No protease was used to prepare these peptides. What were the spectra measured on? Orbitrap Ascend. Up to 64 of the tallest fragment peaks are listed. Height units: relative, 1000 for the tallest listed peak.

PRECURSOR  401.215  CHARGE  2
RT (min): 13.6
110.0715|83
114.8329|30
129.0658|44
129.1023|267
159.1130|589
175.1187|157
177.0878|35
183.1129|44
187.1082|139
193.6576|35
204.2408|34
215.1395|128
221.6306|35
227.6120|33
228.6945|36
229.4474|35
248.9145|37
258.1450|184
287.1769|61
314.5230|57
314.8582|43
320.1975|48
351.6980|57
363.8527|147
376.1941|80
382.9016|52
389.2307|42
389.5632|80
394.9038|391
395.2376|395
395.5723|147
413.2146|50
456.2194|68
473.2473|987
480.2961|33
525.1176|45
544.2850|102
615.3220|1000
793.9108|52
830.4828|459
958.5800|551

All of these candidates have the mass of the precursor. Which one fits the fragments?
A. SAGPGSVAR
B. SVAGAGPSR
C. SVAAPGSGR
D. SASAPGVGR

Answer: C
b and y ion matches: 1 for A, 5 for B, 7 for C and 1 for D.

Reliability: very high
Annotated peaks: y_1 (175.12), y_4 (376.19), y_5 (473.25), y_6 (544.29), y_7 (615.32), b_2 (187.11), b_3 (258.15), y_5-NH3 (456.22), a_2 (159.11)